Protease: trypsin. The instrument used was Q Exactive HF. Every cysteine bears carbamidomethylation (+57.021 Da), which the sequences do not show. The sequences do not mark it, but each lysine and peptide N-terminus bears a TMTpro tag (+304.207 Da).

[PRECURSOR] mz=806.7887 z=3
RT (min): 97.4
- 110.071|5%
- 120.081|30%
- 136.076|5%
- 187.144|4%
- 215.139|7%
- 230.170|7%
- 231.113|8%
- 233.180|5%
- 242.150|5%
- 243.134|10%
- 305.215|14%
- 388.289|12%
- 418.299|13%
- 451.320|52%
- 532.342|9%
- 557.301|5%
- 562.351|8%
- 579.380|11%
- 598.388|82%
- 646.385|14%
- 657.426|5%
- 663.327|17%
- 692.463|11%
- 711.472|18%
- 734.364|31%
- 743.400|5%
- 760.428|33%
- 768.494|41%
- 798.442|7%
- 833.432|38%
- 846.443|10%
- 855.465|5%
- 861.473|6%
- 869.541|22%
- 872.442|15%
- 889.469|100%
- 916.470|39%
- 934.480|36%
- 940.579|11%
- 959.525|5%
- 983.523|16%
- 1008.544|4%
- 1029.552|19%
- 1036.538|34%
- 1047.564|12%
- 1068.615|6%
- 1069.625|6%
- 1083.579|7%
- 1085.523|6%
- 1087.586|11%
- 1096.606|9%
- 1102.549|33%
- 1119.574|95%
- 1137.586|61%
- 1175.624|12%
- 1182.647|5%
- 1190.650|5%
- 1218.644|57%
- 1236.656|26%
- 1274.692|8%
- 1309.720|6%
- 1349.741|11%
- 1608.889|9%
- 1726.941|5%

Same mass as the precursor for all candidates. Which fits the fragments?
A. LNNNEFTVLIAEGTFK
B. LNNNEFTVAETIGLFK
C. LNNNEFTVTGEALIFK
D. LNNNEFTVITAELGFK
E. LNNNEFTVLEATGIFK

E (LNNNEFTVLEATGIFK). The b and y ion matches total 12 for A, 12 for B, 11 for C, 13 for D and 16 for E.

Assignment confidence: 99%
Fragment assignments: 889.47 -> b5+, 1119.57 -> b7-H2O+, 598.39 -> y2+, 1137.59 -> b7+, 1218.64 -> b8-H2O+, 451.32 -> y1+, 768.49 -> y4+, 1036.54 -> b6+, 760.43 -> b4+, 120.08 -> Imm-F, 1236.66 -> b8+, 869.54 -> y5+, 711.47 -> y3+, 872.44 -> b5-NH3+, 305.22 -> cleaved tag, 646.39 -> b3+, 418.30 -> b1+, 940.58 -> y6+, 1349.74 -> b9+, 243.13 -> internal LE, 532.34 -> b2+, 215.14 -> internal LE-CO, 1069.63 -> y7+, 861.47 -> a5+, 743.40 -> b4-NH3+, 1008.54 -> a6+